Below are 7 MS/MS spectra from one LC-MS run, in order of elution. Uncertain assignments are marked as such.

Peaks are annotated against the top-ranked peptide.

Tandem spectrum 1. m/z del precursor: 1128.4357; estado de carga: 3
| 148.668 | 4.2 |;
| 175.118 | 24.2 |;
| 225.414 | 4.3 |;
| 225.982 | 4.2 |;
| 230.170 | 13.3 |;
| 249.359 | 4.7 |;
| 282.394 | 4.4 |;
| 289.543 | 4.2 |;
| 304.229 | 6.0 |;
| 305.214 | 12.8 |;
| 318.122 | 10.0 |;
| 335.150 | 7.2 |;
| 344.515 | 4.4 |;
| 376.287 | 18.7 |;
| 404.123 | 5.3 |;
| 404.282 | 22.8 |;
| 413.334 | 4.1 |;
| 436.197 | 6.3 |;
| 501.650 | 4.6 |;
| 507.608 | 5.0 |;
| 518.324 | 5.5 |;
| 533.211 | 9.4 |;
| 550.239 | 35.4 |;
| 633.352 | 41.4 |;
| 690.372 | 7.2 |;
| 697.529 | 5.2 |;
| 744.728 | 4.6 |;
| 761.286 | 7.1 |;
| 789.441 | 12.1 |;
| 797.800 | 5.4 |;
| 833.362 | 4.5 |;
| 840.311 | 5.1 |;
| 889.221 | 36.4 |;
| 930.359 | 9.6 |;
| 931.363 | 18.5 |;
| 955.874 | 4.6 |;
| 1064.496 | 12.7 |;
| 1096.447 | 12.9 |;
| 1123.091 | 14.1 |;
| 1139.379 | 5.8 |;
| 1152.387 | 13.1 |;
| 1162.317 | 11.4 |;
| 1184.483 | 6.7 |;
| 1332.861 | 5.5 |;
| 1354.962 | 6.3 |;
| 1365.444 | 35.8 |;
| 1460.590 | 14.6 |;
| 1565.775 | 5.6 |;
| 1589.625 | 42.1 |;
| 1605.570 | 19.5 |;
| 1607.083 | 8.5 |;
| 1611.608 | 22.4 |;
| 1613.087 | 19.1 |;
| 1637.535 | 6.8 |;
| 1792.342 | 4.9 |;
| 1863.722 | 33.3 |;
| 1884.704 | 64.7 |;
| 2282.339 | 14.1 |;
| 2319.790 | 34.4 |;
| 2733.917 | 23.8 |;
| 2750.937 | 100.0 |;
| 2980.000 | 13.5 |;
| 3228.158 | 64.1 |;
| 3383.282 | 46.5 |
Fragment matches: 175.118 is y(1) +R, 335.150 is y(2) +C(cam), 436.197 is y(3) +T, 550.239 is y(4) +N, 1096.447 is y(9), 1460.590 is y(12) +YNS, 1589.625 is y(13) +E, 2319.790 is y(19), 2750.937 is y(23), 2980.000 is y(25) +ND, 404.282 is b(1) +(tmtpro)-V, 518.324 is b(2) +N, 633.352 is b(3) +D, 690.372 is b(4) +G, 789.441 is b(5) +V, 1064.496 is b(7) +C(cam)D, 318.122 is y(2)-NH3, 533.211 is y(4)-NH3, 2733.917 is y(23)-NH3, 376.287 is a(1), 3383.282 is parent, 404.123 is internal C(cam)EN, 305.214 is whole tag
ID: (tmtpro)-VNDGVC(cam)DC(cam)C(cam)DGTDEYNSGTVC(cam)ENTC(cam)R and a sodium ion in place of a proton (+21.982 Da), position not fixed by the fragments
Conf.: 90%

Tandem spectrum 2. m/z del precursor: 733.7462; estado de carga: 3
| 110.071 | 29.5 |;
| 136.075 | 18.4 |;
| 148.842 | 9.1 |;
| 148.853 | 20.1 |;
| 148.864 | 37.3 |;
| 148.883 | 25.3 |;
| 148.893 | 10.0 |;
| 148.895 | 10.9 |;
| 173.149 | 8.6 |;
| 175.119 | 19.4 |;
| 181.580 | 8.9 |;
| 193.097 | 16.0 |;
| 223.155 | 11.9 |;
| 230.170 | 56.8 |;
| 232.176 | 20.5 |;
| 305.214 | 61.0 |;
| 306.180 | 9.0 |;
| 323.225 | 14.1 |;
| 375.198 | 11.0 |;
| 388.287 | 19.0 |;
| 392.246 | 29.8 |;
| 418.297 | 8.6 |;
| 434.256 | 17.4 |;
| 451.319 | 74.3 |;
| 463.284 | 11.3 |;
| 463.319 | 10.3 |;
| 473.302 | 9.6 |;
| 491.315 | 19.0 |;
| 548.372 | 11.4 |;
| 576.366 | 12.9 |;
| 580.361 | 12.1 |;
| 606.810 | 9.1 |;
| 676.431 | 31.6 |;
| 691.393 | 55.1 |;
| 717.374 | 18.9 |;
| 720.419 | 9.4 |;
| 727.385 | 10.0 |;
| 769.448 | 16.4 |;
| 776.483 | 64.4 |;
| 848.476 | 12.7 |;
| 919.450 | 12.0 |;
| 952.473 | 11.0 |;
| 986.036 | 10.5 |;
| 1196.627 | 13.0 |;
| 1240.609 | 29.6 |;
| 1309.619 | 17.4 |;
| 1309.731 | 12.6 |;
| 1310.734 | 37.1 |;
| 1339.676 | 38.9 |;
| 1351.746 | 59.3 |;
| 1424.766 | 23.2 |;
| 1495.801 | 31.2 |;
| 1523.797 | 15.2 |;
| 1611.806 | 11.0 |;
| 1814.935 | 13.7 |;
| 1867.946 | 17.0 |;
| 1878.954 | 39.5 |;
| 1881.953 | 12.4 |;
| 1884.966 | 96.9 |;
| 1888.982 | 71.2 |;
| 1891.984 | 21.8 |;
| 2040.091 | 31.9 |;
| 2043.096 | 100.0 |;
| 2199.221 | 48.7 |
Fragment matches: 451.319 is y(1) +K(tmtpro), 676.431 is y(3) +PQ, 1351.746 is y(10), 392.246 is b(1) +(tmtpro)-S, 491.315 is b(2) +V, 720.419 is b(4) +TQ, 848.476 is b(5) +Q, 1240.609 is b(9), 1339.676 is b(10) +V, 1523.797 is b(12) +IA, 473.302 is b(2)-H2O, 463.319 is a(2), 1495.801 is a(12), 2199.221 is parent, 305.214 is whole tag
ID: (tmtpro)-SVTQQPGSEVIAPQK(tmtpro) and a sodium ion in place of a proton (+21.982 Da), position not fixed by the fragments
Conf.: 90%

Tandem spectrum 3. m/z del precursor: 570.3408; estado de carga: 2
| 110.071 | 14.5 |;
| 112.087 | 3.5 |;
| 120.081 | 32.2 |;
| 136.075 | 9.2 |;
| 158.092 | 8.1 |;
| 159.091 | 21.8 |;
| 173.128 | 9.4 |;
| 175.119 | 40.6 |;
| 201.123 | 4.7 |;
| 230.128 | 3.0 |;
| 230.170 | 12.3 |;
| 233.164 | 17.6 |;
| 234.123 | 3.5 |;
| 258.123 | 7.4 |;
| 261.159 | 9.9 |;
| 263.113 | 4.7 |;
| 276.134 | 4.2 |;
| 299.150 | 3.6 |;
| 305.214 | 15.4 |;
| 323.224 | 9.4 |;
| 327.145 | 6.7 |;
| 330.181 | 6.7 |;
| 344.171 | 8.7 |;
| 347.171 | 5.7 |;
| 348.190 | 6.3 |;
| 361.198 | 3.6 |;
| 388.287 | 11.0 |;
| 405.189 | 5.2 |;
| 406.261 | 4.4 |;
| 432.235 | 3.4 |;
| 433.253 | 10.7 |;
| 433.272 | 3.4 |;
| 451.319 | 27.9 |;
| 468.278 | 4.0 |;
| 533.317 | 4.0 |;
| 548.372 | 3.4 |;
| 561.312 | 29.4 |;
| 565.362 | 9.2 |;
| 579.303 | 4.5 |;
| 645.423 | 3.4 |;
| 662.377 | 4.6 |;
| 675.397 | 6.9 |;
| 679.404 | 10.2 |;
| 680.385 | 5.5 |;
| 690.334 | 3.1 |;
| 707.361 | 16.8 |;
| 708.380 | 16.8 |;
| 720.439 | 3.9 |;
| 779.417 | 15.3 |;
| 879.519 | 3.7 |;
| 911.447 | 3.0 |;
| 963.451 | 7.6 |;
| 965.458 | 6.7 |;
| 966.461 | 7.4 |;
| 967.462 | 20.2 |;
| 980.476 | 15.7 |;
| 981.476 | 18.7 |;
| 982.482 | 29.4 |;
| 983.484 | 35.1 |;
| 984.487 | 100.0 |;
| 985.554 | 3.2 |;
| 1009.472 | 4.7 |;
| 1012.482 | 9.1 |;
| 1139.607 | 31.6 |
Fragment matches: 451.319 is y(1) +K(tmtpro), 565.362 is y(2) +N, 679.404 is y(3) +N, 879.519 is y(5) +SL, 261.159 is b(2) +FL, 348.190 is b(3) +S, 662.377 is y(3)-NH3, 330.181 is b(3)-H2O, 233.164 is a(2), 120.081 is imm. F, 305.214 is whole tag
ID: FLSLNNK(tmtpro)
Conf.: 60%

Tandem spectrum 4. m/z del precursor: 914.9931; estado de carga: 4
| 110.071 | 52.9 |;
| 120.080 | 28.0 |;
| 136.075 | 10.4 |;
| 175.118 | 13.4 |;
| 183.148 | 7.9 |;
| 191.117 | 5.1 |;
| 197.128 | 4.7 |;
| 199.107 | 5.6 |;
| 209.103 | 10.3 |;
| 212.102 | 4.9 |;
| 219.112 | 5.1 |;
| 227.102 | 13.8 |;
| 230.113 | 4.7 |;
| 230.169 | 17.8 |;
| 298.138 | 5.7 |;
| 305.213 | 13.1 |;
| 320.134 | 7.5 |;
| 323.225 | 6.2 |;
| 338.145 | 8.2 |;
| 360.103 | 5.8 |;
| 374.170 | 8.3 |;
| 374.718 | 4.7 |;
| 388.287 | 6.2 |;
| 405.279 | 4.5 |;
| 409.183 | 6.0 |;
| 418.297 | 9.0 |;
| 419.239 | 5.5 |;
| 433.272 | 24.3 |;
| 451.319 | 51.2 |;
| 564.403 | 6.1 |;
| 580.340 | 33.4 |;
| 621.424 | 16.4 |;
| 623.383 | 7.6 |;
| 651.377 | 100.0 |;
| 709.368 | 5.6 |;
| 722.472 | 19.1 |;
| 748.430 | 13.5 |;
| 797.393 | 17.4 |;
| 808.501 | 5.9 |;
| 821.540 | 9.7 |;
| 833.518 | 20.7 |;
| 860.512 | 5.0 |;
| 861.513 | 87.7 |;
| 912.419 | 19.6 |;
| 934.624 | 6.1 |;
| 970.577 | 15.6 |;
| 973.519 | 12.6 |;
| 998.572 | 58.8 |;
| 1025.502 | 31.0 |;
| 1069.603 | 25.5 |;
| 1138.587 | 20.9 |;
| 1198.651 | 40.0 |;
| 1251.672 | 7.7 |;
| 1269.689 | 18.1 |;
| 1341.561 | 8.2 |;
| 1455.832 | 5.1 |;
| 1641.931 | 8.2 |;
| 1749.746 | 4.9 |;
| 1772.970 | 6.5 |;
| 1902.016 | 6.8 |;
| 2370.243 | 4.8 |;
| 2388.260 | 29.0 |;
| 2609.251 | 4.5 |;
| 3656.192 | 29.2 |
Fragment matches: 451.319 is y(1) +K(tmtpro), 564.403 is y(2) +I, 621.424 is y(3) +G, 722.472 is y(4) +T, 821.540 is y(5) +V, 934.624 is y(6) +L, 1455.832 is y(10), 1641.931 is y(12) +SV, 1772.970 is y(13) +M, 1902.016 is y(14) +E, 2388.260 is y(18), 433.272 is b(1) +(tmtpro)-Q, 580.340 is b(2) +F, 651.377 is b(3) +A, 748.430 is b(4) +P, 861.513 is b(5) +I, 998.572 is b(6) +H, 1069.603 is b(7) +A, 1198.651 is b(8) +E, 1269.689 is b(9) +A, 2370.243 is y(18)-H2O, 1251.672 is b(9)-H2O, 405.279 is a(1), 623.383 is a(3), 833.518 is a(5), 970.577 is a(6), 191.117 is internal FA-CO, 199.107 is internal PE-CO, 209.103 is internal HA, 219.112 is internal FA, 227.102 is internal PE, 298.138 is internal EAP, 320.134 is internal HAE-H2O, 338.145 is internal HAE, 374.170 is internal PEF, 409.183 is internal HAEA, 419.239 is internal APIH, 110.071 is imm. H, 120.080 is imm. F, 305.213 is whole tag
ID: (tmtpro)-QFAPIHAEAPEFIEMSVEQEILVTGIK(tmtpro) with a sodium ion in place of a proton (+21.982 Da); the site is not settled
Conf.: 90%

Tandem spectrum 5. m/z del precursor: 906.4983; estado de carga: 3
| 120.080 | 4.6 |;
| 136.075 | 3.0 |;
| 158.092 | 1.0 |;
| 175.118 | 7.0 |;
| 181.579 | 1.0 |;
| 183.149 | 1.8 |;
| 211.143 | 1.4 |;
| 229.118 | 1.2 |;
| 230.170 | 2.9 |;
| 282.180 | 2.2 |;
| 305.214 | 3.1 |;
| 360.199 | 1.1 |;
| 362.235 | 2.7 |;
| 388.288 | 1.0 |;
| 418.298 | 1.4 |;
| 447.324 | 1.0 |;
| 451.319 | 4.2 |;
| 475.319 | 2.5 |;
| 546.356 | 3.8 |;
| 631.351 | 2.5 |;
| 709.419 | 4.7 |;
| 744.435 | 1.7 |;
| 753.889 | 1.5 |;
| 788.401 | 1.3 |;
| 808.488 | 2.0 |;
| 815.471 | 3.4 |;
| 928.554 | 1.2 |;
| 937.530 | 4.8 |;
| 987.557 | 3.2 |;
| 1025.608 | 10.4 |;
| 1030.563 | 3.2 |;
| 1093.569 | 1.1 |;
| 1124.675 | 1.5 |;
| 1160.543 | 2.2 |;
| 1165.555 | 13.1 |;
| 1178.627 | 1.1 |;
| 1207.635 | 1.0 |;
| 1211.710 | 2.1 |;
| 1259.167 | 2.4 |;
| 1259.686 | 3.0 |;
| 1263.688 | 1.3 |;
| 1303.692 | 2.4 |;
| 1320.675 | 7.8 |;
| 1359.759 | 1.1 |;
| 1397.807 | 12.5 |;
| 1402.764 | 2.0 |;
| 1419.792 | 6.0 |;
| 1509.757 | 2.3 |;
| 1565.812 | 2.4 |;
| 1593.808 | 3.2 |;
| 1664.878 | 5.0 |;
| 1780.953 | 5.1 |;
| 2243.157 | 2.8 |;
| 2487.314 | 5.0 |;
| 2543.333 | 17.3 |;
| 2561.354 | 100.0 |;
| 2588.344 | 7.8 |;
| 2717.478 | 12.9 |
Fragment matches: 175.118 is y(1) +R, 360.199 is y(3) +GQ, 631.351 is y(6) +GLT, 744.435 is y(7) +I, 815.471 is y(8) +A, 928.554 is y(9) +L, 1025.608 is y(10) +P, 1124.675 is y(11) +V, 1211.710 is y(12) +S, 1397.807 is y(14) +VS, 1780.953 is y(17) +FVD(na), 2243.157 is y(21), 1178.627 is y(22)++ +I, 362.235 is b(1) +(tmtpro)-G, 475.319 is b(2) +I, 546.356 is b(3) +A, 709.419 is b(4) +Y, 808.488 is b(5) +V, 937.530 is b(6) +E, 1320.675 is b(9) +FVD(na), 1593.808 is b(12) +VSS, 158.092 is y(1)-NH3, 447.324 is a(2), 1565.812 is a(12), 2717.478 is parent, 282.180 is internal PLA, 120.080 is imm. F, 136.075 is imm. Y, 305.214 is whole tag
ID: (tmtpro)-GIAYVEFVDVSSVPLAIGLTGQR and a sodium ion in place of a proton (+21.982 Da), position not fixed by the fragments
Conf.: 90%

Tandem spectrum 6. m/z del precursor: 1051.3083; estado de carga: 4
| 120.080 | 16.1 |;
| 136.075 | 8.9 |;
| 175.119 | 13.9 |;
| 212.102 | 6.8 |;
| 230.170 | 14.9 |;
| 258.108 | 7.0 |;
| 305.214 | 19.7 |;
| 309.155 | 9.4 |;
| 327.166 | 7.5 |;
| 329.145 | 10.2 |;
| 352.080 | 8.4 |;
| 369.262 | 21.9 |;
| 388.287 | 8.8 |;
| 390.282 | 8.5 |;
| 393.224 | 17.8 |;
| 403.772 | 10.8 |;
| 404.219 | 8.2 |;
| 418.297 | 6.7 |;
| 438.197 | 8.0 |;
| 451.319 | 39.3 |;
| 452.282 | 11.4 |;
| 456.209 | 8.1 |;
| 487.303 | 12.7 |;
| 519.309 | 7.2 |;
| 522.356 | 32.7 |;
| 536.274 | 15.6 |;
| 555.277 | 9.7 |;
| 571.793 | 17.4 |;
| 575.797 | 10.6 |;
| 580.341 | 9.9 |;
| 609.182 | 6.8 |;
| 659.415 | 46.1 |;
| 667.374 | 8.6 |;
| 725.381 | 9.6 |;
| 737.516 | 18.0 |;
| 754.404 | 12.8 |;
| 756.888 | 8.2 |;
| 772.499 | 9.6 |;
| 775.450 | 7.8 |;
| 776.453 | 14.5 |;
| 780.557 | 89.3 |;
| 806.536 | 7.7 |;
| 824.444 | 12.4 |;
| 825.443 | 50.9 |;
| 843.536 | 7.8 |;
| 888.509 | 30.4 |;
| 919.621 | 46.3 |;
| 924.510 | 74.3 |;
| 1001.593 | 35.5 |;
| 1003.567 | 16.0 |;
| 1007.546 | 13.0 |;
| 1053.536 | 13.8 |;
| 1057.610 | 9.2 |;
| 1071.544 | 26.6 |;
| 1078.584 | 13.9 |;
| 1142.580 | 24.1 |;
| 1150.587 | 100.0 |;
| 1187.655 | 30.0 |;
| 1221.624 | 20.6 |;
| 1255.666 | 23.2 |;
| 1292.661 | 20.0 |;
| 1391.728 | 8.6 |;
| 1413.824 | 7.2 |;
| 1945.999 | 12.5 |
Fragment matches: 451.319 is y(1) +K(tmtpro), 522.356 is y(2) +A, 659.415 is y(3) +H, 772.499 is y(4) +I, 843.536 is y(5) +A, 1003.567 is y(6) +C(cam), 120.080 is imm. F, 136.075 is imm. Y, 305.214 is whole tag
ID: (tmtpro)-RFQSAAIGALQEASEAYLVGLFEDTNLC(cam)AIHAK(tmtpro)
Conf.: 60%

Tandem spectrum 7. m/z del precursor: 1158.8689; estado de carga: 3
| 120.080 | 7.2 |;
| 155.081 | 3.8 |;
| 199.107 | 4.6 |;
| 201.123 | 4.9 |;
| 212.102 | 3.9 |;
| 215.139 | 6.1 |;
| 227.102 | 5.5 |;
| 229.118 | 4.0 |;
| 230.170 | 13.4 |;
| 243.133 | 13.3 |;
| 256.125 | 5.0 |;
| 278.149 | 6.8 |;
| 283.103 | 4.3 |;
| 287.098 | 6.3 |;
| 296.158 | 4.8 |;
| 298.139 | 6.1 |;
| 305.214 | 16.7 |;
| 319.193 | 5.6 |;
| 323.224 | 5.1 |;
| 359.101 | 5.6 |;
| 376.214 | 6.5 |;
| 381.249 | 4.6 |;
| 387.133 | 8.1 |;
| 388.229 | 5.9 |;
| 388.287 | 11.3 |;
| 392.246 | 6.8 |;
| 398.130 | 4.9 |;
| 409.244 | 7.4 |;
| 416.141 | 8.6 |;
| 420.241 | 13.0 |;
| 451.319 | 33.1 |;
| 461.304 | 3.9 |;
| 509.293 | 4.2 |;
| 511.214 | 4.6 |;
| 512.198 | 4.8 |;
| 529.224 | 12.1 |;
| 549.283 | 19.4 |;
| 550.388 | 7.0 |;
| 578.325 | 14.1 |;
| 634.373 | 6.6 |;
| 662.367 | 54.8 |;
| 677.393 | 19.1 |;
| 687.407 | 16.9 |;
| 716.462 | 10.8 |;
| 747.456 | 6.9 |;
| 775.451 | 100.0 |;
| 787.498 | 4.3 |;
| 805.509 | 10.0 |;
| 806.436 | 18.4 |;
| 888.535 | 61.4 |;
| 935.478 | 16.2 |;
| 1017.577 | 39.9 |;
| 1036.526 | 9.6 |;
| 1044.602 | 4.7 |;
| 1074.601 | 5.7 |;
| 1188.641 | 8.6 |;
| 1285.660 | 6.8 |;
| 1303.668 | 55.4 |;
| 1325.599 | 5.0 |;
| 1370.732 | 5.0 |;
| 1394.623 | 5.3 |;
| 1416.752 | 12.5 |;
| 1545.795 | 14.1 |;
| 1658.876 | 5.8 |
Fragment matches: 687.407 is y(6), 392.246 is b(1) +(tmtpro)-S, 578.325 is b(2) +W, 677.393 is b(3) +V, 806.436 is b(4) +E, 935.478 is b(5) +E, 1036.526 is b(6) +T, 1325.599 is b(8) +C(cam)E, 1394.623 is b(9)-H2O, 120.080 is imm. F, 305.214 is whole tag
ID: (tmtpro)-SWVEETC(cam)ESIDTPEC(cam)PAEFESPPTLLF
Conf.: 90%
Bond coverage: 8 of 26
Termini: one end was not made by the enzyme

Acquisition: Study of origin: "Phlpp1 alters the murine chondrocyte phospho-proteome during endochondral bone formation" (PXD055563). Source species: Mus musculus. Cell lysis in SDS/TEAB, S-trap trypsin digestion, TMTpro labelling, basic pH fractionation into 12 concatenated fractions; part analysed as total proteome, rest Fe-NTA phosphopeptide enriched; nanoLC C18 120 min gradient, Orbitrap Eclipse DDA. The sample: material: chondrocytes; extract: total protein (unenriched); fraction: 03. The digest was prepared with trypsin.